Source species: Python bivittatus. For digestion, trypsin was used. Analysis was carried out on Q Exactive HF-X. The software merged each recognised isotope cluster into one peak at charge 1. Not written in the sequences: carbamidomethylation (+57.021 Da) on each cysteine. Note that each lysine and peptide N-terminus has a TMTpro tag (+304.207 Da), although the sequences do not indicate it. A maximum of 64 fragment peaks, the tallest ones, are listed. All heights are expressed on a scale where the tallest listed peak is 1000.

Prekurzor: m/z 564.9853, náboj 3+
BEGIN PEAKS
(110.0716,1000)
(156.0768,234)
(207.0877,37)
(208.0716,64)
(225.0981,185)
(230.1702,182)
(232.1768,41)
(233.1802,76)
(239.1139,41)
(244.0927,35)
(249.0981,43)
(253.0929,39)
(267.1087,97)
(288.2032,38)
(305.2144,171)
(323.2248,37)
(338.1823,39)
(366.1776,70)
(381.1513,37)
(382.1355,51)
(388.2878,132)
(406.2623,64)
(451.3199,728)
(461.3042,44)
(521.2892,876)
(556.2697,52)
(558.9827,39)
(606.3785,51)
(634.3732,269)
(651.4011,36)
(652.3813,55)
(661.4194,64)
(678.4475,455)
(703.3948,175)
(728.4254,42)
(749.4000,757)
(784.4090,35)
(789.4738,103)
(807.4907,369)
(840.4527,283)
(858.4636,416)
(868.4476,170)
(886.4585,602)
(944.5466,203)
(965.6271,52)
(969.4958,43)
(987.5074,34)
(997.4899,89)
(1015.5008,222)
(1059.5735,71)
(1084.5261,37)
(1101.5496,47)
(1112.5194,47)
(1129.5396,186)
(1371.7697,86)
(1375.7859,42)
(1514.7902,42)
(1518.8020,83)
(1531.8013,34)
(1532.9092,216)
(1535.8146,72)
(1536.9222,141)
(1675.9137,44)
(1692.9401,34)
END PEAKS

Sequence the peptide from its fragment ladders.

Precursor (3+) at m/z 564.9853: neutral mass 1691.934 Da.

y ions read from the C-terminal end; the starting point is water plus a proton (19.018):
y1 451.3199: +432.3021 = K(+304.21)
y3 678.4475: +227.1276 = a gap that could be A + R, or L/I + N, or Q + V
y4 807.4907: +129.0432 = E
y5 944.5466: +137.0559 = H
y6 1059.5735: +115.0269 = a mass that would fit D
Mass difference, last y ion to MH+: 633.37 = an open gap

In the b series, reading runs from the N-terminus and begins at a proton (1.007):
b1 406.2623: +405.2550 = T with the terminal +304.21
b2 521.2892: +115.0269 = D
b3 634.3732: +113.0840 = L/I
b4 749.4000: +115.0268 = a mass that would fit D
b5 886.4585: +137.0585 = H
b6 1015.5008: +129.0423 = E
b7 1129.5396: +114.0388 = N
Step from the final b ion to the whole peptide (MH+ - H2O): 545.39 = a gap that could be K(+304.21) + L/I

Given the precursor mass, the b ion at 1129.5396 and the y ion at 451.3199 break bonds that are 113.09 apart: L/I

These steps get as far as TDL[115.0268]HENLK, leaving the gaps open. Leu and Ile weigh the same, so both are written L.

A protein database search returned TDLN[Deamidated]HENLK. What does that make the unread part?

115.0268 Da is N[Deamidated], whose residues add up to 115.027.
Its calculated mass is 1691.934 Da, and the precursor gives 1691.934.

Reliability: secure, 99%
What each peak is: imm. H = 110.0716; internal N[Deamidated]H-CO = 225.0981; internal HE-CO = 239.1139; internal EN = 244.0927; internal HE-H2O = 249.0981; internal N[Deamidated]H = 253.0929; internal HE = 267.1087; tag ion = 305.2144; internal LN[Deamidated]H = 366.1776; internal HEN = 381.1513; internal N[Deamidated]HE = 382.1355; b1 = 406.2623; y1 = 451.3199; b2 = 521.2892; b7-H2O^2+ = 556.2697; precursor-H2O^3+ = 558.9827; a3 = 606.3785; b3 = 634.3732; y3-NH3 = 661.4194; y3 = 678.4475; b4 = 749.4000; y4-H2O = 789.4738; y4 = 807.4907; a5 = 858.4636; b5-H2O = 868.4476; b5 = 886.4585; y5 = 944.5466; a6 = 987.5074; b6-H2O = 997.4899; b6 = 1015.5008; y6 = 1059.5735; a7 = 1101.5496; b7-NH3 = 1112.5194; b7 = 1129.5396; precursor = 1692.9401